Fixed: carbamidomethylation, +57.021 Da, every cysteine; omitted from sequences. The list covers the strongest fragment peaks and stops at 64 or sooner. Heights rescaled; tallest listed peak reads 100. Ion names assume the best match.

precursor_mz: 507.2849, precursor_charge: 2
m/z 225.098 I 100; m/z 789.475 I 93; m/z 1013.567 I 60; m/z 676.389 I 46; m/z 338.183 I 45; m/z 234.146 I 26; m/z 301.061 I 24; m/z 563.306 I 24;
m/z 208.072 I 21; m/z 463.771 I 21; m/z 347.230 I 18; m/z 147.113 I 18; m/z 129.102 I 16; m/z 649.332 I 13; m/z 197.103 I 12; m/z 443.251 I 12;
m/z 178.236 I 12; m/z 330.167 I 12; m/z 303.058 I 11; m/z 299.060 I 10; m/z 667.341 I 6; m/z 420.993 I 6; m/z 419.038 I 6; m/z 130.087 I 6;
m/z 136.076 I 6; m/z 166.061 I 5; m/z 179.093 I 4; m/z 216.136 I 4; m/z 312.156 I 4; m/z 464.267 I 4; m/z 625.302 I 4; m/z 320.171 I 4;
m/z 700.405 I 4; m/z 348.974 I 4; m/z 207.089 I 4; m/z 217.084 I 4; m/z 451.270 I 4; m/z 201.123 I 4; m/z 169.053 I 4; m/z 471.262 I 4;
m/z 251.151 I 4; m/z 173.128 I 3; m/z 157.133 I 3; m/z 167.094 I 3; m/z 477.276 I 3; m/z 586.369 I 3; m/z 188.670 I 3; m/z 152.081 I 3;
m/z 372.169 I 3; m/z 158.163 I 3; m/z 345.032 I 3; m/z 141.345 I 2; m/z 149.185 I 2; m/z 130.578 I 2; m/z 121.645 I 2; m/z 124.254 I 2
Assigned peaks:
m/z 129.102: y1-H2O
m/z 130.087: y1-NH3
m/z 147.113: y1
m/z 173.128: int. LS-CO
m/z 197.103: a2
m/z 201.123: int. LS
m/z 207.089: b2-H2O
m/z 216.136: y2-H2O
m/z 217.084: int. SE
m/z 225.098: b2
m/z 234.146: y2
m/z 251.151: int. HL
m/z 312.156: int. LSE-H2O
m/z 320.171: b3-H2O
m/z 330.167: int. LSE
m/z 338.183: b3
m/z 347.230: y3
m/z 443.251: int. LLSE
m/z 451.270: b4
m/z 463.771: y8 2+
m/z 563.306: y5
m/z 649.332: b6-H2O
m/z 667.341: b6
m/z 676.389: y6
m/z 789.475: y7
m/z 1013.567: precursor
ID: SHLLSELSK
Posterior probability: 0.99
Modified residues: none; Calculated mass: 1012.5553 Da; Precursor mass error: -0.1 ppm; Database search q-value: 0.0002; Species: Spodoptera frugiperda; Residues whose order the peaks leave open: S5-E6

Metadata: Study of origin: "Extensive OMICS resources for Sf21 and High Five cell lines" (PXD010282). Species in the dataset: Spodoptera frugiperda and Trichoplusia ni. Recorded for this sample: strain: High Five; material: cells; extract: tryptic peptides, high pH reversed-phase prefractionated; method: MaxQuant Andromeda peak list, HCD FTMS. The peptides come from proteins digested with trypsin. Fragment m/z values are singly charged equivalents where a charge could be assigned, and as recorded otherwise.